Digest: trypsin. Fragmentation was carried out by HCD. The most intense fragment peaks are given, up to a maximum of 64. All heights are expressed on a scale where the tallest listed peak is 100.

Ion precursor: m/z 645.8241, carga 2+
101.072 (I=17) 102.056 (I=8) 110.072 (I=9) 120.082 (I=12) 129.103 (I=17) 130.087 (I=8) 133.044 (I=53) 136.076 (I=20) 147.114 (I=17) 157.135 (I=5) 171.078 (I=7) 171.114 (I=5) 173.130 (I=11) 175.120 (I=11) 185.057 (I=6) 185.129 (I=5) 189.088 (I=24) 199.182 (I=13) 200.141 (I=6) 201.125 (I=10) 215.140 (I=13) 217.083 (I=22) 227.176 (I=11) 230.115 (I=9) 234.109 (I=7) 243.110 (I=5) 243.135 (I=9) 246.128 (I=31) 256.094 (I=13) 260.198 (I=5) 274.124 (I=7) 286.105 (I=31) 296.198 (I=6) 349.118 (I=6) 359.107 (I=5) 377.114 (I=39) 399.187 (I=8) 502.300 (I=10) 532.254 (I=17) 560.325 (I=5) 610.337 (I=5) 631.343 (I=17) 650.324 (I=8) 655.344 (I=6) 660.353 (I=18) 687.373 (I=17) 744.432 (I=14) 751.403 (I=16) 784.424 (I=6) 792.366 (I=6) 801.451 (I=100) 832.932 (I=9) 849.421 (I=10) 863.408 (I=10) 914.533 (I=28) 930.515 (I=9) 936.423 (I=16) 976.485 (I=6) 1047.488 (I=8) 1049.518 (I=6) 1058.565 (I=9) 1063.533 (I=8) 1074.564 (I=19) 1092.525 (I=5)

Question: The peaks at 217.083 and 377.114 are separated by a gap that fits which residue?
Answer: Taking the difference yields 160.031, in agreement with cysteine (C) with carbamidomethylation, residue mass 160.031.

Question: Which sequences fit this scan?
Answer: SEC(cam)IGLENQIK
Conf.: 99%

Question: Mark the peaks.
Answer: y1 (147.114), y2 (260.198), y4 (502.300), y5 (631.343), y6 (744.432), y7 (801.451), y8 (914.533), y9 (1074.564), b2 (217.083), b3 (377.114), y1-H2O (129.103), y1-NH3 (130.087), y7-NH3 (784.424), b3-H2O (359.107), a2 (189.088), a3 (349.118), immonium Q (101.072), immonium E (102.056), immonium C(cam) (133.044)